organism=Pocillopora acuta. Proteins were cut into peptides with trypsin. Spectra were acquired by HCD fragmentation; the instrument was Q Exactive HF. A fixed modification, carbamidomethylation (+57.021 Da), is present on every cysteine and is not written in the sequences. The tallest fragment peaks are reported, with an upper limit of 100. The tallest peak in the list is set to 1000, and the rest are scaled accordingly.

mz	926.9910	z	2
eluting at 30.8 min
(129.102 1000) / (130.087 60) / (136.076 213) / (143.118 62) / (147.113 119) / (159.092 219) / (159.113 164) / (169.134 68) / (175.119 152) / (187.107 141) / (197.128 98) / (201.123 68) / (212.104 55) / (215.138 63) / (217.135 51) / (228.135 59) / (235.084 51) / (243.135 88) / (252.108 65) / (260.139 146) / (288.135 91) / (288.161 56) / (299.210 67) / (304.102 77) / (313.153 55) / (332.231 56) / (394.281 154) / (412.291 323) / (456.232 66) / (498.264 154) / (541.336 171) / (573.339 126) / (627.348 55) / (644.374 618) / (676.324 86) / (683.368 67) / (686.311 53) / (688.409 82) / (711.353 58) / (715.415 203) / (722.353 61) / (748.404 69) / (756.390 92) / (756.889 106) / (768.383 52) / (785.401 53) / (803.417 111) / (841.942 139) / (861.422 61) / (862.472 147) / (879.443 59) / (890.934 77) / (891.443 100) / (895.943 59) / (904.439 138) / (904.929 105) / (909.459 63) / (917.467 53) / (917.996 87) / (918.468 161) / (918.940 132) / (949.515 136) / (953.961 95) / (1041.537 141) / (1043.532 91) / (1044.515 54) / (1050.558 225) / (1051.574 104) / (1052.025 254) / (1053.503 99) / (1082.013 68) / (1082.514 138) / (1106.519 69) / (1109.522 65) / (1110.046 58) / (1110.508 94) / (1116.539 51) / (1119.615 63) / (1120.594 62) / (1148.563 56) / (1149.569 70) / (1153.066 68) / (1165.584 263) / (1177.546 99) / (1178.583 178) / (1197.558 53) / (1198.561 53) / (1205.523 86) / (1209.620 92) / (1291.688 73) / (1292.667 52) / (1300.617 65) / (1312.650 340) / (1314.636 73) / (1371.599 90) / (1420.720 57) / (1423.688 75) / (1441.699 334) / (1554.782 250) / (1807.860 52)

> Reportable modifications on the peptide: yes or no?
The answer is no.

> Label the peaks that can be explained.
y1 +K: 147.113
y3 +GK: 332.231
y6 +PNT: 644.374
y7 +A: 715.415
y8 +F: 862.472
y9 +S: 949.515
y10 +T: 1050.558
y11 +D: 1165.584
y12 +F: 1312.650
y13 +E: 1441.699
y14 +L: 1554.782
y15(2+) +K: 841.942
b3 +GLK: 299.210
b4 +L: 412.291
b5 +E: 541.336
b6 +F: 688.409
b7 +D: 803.417
b11: 1209.620
b13 +PN: 1420.720
y1-H2O: 129.102
y1-NH3: 130.087
y6-NH3: 627.348
y11-NH3: 1148.563
y13-H2O: 1423.688
b4-H2O: 394.281
a2: 143.118
p-H2O(2+): 917.996
p-NH3(2+): 918.468
int(PNT): 313.153
int(PNTGK): 498.264
y11-NH3 iso1: 1149.569

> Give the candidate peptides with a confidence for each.
GLKLEFDTSFAPNTGKK
How sure: 99%

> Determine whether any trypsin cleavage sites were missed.
Missed cleavages: 2; C-terminal to K3 and K16.

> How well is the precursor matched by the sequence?
theoretical_mz=926.9938; error=-3.0 ppm.

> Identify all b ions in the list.
b3, b4, b5, b6, b7, b11 and b13.

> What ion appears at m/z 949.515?
m/z 949.515 is y9: the last 9 residues (SFAPNTGKK), charge 1+.